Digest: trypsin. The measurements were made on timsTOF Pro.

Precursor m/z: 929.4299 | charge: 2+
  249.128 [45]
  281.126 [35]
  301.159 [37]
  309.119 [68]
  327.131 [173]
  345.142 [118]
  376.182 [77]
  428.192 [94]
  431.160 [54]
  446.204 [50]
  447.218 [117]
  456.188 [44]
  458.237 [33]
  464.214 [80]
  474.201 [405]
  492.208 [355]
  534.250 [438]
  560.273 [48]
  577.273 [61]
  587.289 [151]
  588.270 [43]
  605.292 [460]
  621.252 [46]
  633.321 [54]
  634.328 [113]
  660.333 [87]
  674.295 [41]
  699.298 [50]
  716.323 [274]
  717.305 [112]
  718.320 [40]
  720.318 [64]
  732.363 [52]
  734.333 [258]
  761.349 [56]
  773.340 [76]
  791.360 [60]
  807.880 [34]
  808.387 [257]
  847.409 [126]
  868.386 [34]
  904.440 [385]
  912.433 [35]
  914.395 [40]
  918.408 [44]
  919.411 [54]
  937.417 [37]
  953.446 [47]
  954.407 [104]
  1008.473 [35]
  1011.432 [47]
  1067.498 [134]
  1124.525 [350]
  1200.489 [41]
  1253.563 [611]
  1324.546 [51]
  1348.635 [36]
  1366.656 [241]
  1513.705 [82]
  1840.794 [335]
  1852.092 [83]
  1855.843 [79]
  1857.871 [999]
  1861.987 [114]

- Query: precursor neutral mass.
  1856.845 Da, where the mass equals 2 times (m/z − 1.00728).

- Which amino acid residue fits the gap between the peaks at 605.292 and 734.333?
  Subtraction gives 129.041, which matches the residue mass of glutamate (E) (129.043).

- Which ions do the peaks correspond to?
  y3 +NDK at 376.18, y4 +A at 447.22, y5 +S at 534.25, y6 +V at 633.32, y8 +DV at 847.41, y9 +G at 904.44, y10 +Y at 1067.50, y11 +G at 1124.53, y12 +E at 1253.56, y13 +I at 1366.66, y14 +F at 1513.71, y15(2+) +T at 807.88, b3 +ENT at 345.14, b4 +F at 492.21, b5 +I at 605.29, b6 +E at 734.33, b7 +G at 791.36, b8 +Y at 954.41, b9 +G at 1011.43, y13-H2O at 1348.64, b3-H2O at 327.13, b4-H2O at 474.20, b5-H2O at 587.29, b5-NH3 at 588.27, b6-H2O at 716.32, b6-NH3 at 717.31, b7-H2O at 773.34, a4 at 464.21

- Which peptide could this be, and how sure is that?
  ENTFIEGYGDVVSANDK, probability 99%

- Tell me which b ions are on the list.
  b3, b4, b5, b6, b7, b8 and b9.

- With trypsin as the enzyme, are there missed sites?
  None present.

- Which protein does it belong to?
  Lipoprotein (SAMN05444388_105166, A0A1M5NY67), residues 119 to 135.